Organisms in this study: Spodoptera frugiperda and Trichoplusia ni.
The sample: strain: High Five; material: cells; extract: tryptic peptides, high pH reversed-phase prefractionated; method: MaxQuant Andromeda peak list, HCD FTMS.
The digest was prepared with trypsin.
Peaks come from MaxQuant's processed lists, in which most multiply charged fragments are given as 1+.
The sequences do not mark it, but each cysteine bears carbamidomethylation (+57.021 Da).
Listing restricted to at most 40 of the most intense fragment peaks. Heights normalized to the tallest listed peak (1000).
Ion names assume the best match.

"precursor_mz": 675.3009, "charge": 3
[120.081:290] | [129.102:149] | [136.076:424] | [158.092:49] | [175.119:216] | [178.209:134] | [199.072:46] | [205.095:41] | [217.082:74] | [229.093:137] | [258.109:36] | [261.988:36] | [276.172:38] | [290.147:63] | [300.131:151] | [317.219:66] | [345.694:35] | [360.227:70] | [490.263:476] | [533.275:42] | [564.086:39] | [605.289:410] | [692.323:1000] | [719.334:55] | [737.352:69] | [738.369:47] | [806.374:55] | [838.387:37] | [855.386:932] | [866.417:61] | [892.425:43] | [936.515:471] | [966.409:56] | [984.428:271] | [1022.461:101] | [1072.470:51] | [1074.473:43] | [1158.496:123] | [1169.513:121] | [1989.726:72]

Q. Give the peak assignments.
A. 120.081 -> immonium F, 136.076 -> immonium Y, 158.092 -> y1-NH3, 175.119 -> y1, 199.072 -> internal ES-H2O, 217.082 -> internal ES, 258.109 -> internal QE, 276.172 -> b2, 290.147 -> y2, 490.263 -> y4, 533.275 -> b4, 605.289 -> y5, 692.323 -> y6, 855.386 -> y7, 866.417 -> b7, 966.409 -> y8-H2O, 984.428 -> y8, 1022.461 -> b9-H2O, 1158.496 -> y10, 1169.513 -> b10

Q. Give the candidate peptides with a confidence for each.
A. FKQEGFESSEYSDSLDR
Estimated confidence: near certain, 98%

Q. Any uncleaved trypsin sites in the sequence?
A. Missed cleavage count: 1; located after K2.

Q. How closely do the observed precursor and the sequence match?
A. That is an error of +0.1 ppm, since the calculated m/z is 675.3008.